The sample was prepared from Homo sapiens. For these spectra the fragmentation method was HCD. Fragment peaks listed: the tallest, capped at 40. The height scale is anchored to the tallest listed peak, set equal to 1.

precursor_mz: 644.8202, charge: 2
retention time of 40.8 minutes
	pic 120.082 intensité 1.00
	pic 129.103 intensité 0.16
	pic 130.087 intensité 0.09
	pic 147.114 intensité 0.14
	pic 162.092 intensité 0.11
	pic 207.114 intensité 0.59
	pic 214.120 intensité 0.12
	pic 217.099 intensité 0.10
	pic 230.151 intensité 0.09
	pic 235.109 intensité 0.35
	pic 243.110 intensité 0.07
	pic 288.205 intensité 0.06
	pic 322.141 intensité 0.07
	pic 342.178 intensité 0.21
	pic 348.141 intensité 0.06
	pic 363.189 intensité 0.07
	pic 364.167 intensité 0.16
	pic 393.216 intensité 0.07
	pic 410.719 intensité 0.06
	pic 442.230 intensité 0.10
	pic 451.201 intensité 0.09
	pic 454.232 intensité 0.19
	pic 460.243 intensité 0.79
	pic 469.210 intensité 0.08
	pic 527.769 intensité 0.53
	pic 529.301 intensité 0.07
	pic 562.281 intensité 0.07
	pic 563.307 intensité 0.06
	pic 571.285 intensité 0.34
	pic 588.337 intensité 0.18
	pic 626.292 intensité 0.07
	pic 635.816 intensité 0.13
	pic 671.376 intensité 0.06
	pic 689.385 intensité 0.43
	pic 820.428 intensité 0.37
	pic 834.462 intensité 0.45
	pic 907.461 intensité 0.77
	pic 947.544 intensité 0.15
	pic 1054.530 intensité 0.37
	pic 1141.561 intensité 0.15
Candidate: FSFSMTKPSEK
Est. probability: 0.99
Modifications: none; Theoretical neutral mass: 1287.6169 Da; Mass error: +6.9 ppm; Matched intensity: 83%; Order not shown by the fragments: S9-E10
Interpreted peaks:
ion	m/z
y1	147.114
y3	363.189
y4	460.243
y5	588.337
y6	689.385
y7	820.428
y7 2+	410.719
y8	907.461
y8 2+	454.232
y9	1054.530
y9 2+	527.769
y10	1141.561
y10 2+	571.285
b2	235.109
b4	469.210
y1-H2O	129.103
y1-NH3	130.087
y4-H2O	442.230
y6-H2O	671.376
y10-H2O 2+	562.281
b2-H2O	217.099
b3-H2O	364.167
b4-H2O	451.201
a2	207.114
parent-H2O 2+	635.816
int TK	230.151
int SFS	322.141
immonium F	120.082